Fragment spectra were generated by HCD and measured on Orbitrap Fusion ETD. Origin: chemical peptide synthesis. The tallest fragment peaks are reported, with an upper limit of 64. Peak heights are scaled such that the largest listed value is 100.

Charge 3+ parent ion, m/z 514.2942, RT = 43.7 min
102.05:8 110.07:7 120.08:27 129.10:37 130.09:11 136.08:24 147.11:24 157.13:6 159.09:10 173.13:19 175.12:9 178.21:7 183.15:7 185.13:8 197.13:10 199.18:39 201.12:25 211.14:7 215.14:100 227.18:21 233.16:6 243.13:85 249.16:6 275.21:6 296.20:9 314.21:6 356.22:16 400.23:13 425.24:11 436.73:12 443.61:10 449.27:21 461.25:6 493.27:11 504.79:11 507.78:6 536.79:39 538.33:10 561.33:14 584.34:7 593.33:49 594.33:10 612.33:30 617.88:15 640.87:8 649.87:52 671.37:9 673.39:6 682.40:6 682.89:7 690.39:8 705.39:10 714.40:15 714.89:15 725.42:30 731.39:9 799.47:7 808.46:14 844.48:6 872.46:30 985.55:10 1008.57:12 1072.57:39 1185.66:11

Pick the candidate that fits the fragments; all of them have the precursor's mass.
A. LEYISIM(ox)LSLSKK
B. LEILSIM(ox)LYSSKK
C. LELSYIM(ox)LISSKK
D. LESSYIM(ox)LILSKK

The answer is B. Matched b and y ions by option: 5 for A, 16 for B, 9 for C and 5 for D.

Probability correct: 99%
Interpreted peaks: y1 +K = 147.11; y2 +K = 275.21; y4 +SS = 449.27; y5 +Y = 612.33; y6 +L = 725.42; y7 +M(ox) = 872.46; y7++ = 436.73; y8++ +I = 493.27; y9 +S = 1072.57; y9++ = 536.79; y10 +L = 1185.66; y10++ = 593.33; y11++ +I = 649.87; y12++ +E = 714.40; b2 +LE = 243.13; b3 +I = 356.22; y1-H2O = 129.10; y1-NH3 = 130.09; y5-H2O = 594.33; y7-CH4SO = 808.46; y9-CH4SO = 1008.57; y9-CH4SO++ = 504.79; y10-CH4SO++ = 561.33; y11-CH4SO++ = 617.88; y11-H2O++ = 640.87; y12-CH4SO++ = 682.40; y12-H2O++ = 705.39; b5-H2O = 538.33; a2 = 215.14; internal-LS-CO = 173.13; internal-IL-CO = 199.18; internal-LS = 201.12; internal-IL = 227.18; internal-ILS-H2O = 296.20; internal-ILS = 314.21; imm E = 102.05; imm Y = 136.08; y12-CH4SO++ isotope = 682.89; y12++ isotope = 714.89